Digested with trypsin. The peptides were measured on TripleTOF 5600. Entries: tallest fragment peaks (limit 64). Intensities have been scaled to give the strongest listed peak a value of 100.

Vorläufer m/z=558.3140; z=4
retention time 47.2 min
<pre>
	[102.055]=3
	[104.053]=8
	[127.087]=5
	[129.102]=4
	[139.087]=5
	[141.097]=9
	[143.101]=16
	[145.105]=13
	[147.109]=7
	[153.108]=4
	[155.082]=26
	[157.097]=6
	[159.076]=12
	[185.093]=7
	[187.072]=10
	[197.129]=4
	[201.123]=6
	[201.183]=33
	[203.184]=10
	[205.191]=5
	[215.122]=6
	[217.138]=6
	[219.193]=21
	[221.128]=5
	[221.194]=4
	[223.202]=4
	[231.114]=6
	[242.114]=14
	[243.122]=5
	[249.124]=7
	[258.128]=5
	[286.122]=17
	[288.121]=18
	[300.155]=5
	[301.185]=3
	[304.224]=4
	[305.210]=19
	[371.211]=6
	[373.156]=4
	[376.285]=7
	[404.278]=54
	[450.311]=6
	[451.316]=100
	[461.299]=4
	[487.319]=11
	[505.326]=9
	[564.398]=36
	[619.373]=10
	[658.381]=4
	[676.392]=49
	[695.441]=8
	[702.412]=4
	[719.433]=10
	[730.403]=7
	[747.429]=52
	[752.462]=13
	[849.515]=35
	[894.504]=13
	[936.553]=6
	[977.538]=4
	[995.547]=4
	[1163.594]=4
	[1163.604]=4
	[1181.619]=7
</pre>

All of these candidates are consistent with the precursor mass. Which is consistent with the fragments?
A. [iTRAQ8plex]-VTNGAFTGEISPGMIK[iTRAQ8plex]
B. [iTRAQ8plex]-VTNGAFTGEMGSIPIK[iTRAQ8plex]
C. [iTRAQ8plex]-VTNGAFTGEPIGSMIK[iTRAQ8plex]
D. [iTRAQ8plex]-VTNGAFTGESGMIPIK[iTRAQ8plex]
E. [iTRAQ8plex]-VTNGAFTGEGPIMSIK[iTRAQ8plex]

Choice A, [iTRAQ8plex]-VTNGAFTGEISPGMIK[iTRAQ8plex].

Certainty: confident
Peak labels:
102.06  immonium E
104.05  immonium M
127.09  int. PG-CO
155.08  int. PG
157.10  int. SP-CO
159.08  int. TG
185.09  int. SP
187.07  int. GE
201.12  int. IS
221.13  int. FT-CO
231.11  int. FT-H2O
242.11  int. SPG
249.12  int. FT
286.12  int. PGM
288.12  int. TGE
300.16  int. GEI
305.21  whole tag
373.16  int. SPGM
376.29  a1
404.28  b1
451.32  y1
487.32  b2-H2O
505.33  b2
564.40  y2
619.37  b3
658.38  b4-H2O
676.39  b4
695.44  y3
719.43  a5
730.40  b5-NH3
747.43  b5
752.46  y4
849.52  y5
894.50  b6
936.55  y6
977.54  b7-H2O
995.55  b7
1163.60  b9-H2O
1181.62  b9